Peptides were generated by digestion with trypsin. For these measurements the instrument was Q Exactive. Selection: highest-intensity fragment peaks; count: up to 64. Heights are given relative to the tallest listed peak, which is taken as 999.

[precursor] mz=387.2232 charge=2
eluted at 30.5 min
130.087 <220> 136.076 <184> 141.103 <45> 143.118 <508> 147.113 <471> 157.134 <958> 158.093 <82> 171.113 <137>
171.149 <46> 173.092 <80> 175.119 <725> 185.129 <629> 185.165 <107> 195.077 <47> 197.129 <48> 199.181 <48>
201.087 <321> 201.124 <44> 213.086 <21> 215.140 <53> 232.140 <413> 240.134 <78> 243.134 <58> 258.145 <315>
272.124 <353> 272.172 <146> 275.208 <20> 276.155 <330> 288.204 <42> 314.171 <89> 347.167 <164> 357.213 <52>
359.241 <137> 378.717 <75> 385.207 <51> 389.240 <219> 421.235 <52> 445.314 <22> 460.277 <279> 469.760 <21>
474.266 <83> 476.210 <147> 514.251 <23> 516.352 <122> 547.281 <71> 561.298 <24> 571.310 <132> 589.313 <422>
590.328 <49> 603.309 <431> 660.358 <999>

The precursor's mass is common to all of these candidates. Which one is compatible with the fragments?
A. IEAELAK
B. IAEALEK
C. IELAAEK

IAEALEK (B).

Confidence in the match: very high, 99%
Identified fragments:
130.087,y1-NH3+
147.113,y1+
157.134,a2+
173.092,internal AE-CO
185.129,b2+
201.087,internal AE
215.140,internal LE-CO
243.134,internal LE
258.145,y2-H2O+
272.124,internal AEA
276.155,y2+
314.171,b3+
357.213,a4+
385.207,b4+
389.240,y3+
460.277,y4+
571.310,y5-H2O+
660.358,y6+